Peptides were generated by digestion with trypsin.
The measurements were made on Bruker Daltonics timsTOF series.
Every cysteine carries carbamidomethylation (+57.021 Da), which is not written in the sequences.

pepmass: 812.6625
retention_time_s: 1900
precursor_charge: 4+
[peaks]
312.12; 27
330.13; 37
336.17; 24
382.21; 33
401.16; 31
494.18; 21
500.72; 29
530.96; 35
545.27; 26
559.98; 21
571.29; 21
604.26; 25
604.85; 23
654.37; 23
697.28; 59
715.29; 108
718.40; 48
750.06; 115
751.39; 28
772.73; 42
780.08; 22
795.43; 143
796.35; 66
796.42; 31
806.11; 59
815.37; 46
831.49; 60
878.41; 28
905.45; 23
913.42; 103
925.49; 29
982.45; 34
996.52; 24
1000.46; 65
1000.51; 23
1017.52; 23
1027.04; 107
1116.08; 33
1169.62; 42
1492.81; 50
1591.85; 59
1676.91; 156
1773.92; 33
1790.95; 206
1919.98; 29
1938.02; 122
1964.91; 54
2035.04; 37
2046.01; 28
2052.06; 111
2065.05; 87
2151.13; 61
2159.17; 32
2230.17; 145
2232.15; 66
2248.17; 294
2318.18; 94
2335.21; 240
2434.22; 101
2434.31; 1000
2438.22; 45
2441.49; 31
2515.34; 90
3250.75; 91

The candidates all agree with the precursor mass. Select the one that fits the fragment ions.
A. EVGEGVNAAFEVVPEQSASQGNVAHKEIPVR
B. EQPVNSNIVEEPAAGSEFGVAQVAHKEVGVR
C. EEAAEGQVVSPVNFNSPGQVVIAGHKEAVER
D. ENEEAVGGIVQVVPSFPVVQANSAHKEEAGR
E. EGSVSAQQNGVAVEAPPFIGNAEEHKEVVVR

It is C, EEAAEGQVVSPVNFNSPGQVVIAGHKEAVER. Count of matched b and y ions: 1 for A, 0 for B, 21 for C, 0 for D and 0 for E.

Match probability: 99%
Annotation: {"312.12": "b_3-H2O+", "330.13": "b_3+", "401.16": "b_4+", "604.85": "y_11++", "654.37": "y_12++", "697.28": "b_7-H2O+", "715.29": "b_7+", "718.40": "y_13++", "750.06": "y_21+++", "795.43": "y_15++", "796.35": "b_8-H2O+", "913.42": "b_9+", "925.49": "y_8+", "982.45": "b_10-H2O+", "996.52": "y_9+", "1000.46": "b_10+", "1017.52": "y_19-H2O++", "1116.08": "y_21-NH3++", "1492.81": "y_14+", "1676.91": "y_16+", "1773.92": "y_17-NH3+", "1790.95": "y_17+", "1919.98": "y_18-H2O+", "1938.02": "y_18+", "2035.04": "y_19-NH3+", "2052.06": "y_19+", "2151.13": "y_20+", "2230.17": "y_21-H2O+", "2248.17": "y_21+", "2318.18": "y_22-NH3+", "2335.21": "y_22+", "2434.31": "y_23+", "2515.34": "y_24-H2O+"}